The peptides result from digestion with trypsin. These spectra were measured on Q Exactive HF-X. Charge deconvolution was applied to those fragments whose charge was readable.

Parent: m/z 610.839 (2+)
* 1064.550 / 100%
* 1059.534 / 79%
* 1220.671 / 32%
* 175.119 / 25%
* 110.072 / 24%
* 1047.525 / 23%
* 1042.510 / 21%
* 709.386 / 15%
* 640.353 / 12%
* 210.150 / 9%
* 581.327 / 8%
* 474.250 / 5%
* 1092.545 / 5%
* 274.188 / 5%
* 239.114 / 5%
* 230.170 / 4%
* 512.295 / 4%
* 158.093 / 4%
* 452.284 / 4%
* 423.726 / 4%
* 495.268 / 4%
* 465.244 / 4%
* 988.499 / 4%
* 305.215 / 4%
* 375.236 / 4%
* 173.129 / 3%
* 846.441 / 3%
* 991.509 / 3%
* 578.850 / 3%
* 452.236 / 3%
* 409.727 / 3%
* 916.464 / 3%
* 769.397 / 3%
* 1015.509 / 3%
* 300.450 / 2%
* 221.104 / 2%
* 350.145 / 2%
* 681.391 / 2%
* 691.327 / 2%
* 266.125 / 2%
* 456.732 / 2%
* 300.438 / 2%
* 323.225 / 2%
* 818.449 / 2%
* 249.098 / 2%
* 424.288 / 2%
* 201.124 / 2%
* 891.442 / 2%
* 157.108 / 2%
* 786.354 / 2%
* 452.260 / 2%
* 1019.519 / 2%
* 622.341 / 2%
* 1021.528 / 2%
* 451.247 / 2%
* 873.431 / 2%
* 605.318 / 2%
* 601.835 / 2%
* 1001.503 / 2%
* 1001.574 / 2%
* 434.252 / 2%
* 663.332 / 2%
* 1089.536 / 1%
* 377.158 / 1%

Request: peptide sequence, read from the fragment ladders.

The precursor at m/z 610.839 with charge 2+ has a neutral mass of 1219.663 Da.

y series from the C-terminal end, starting value H2O + H+ (19.018):
y1 175.119: +156.101 = R
y2 274.188: +99.069 = V
y3 375.236: +101.048 = T
y4 512.295: +137.059 = H
y5 640.353: +128.058 = Q
y6 769.397: +129.044 = E
End of the y ladder to MH+: 451.27 = F with the terminal +304.21

Start at 1.007 (a proton) and follow the b series from the N-terminus:
b1 452.284: +451.277 = F with the terminal +304.21
b2 581.327: +129.043 = E
b3 709.386: +128.059 = Q
b4 846.441: +137.055 = H
Between the last b ion and the whole peptide (MH+ - H2O): 356.22 = an unresolved gap

matched_peptide = (tmtpro)-FEQHTVR; calculated_mass = 1219.663 Da.

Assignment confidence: firm, 99%
Explained peaks: immonium H 110.072 | y(1)-H2O 157.108 | y(1)-NH3 158.093 | y(1) 175.119 | y(2) 274.188 | tag ion 305.215 | y(3) 375.236 | b(4)++ 423.726 | a(1) 424.288 | b(1) 452.284 | b(5)-H2O++ 465.244 | b(5)++ 474.250 | y(4)-NH3 495.268 | y(4) 512.295 | b(2) 581.327 | precursor-H2O++ 601.835 | y(5)-H2O 622.341 | y(5) 640.353 | a(3) 681.391 | b(3) 709.386 | y(6) 769.397 | a(4) 818.449 | b(4) 846.441 | precursor 1220.671